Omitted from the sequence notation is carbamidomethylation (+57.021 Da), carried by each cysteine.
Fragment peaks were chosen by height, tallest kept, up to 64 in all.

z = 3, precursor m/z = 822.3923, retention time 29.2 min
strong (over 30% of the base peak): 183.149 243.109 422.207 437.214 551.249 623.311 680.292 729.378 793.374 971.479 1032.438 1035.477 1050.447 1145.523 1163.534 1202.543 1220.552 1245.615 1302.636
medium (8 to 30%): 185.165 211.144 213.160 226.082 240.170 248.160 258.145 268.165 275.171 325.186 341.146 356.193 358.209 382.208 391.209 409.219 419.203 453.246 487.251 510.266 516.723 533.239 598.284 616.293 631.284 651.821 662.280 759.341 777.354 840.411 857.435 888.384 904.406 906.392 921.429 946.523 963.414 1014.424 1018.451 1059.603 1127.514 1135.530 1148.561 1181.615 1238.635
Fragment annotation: 183.149 is internal PI-CO; 211.144 is internal PI; 243.109 is internal NQ; 258.145 is y2-NH3; 268.165 is internal IGP; 275.171 is y2; 325.186 is internal PIN; 341.146 is internal PDQ; 356.193 is internal INQ; 358.209 is y3-CH4SO; 382.208 is internal GPIN; 409.219 is a4; 419.203 is b4-H2O; 422.207 is y3; 437.214 is b4; 453.246 is internal PINQ; 487.251 is y4-CH4SO; 516.723 is b10-H2O^2; 533.239 is y4-H2O; 551.249 is y4; 616.293 is y5-CH4SO; 623.311 is y10^2; 631.284 is b6-H2O; 651.821 is y11^2; 662.280 is y5-H2O; 680.292 is y5; 729.378 is y6-CH4SO; 759.341 is b7-H2O; 777.354 is b7; 793.374 is y6; 857.435 is y7-CH4SO; 888.384 is b8-H2O; 904.406 is y7-NH3; 906.392 is b8; 921.429 is y7; 963.414 is b9; 971.479 is y8-CH4SO; 1018.451 is y8-NH3; 1032.438 is b10-H2O; 1035.477 is y8; 1050.447 is b10; 1135.530 is a11; 1145.523 is b11-H2O; 1148.561 is y9; 1163.534 is b11; 1181.615 is y10-CH4SO; 1202.543 is b12-H2O; 1220.552 is b12; 1238.635 is y11-CH4SO; 1245.615 is y10; 1302.636 is y11
Best hit: EGIHPDQEGSIGPINQIEEM(+15.99)QK 99%
Matched intensity: 87%
Cleavages seen: 15 of 21
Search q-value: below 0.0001
Organism: Aliivibrio salmonicida
Order not fixed by the main ion series: E1-H4, P5-Q7, Q21-K22

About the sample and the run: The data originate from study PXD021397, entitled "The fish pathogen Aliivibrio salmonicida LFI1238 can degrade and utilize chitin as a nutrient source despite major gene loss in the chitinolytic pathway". Sample: Aliivibrio salmonicida LFI1238. The study tests whether the fish pathogen Aliivibrio salmonicida LFI1238 can degrade and use chitin despite gene decay in its chitinolytic pathway. Proteomics was done on cultures grown on beta-chitin as the sole carbon source, split into supernatant, cell pellet and substrate-bound fractions, to detect the chitinase and lytic polysaccharide monooxygenases. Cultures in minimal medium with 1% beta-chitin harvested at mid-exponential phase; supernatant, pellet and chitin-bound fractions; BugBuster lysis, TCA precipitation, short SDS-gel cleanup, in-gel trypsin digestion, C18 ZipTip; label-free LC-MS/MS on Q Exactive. Sample conditions: strain: LFI1238; medium: minimal medium with 1% beta-chitin as sole carbon source; time: mid-exponential phase. Digestion was done with trypsin. Data were collected with HCD fragmentation on Q Exactive.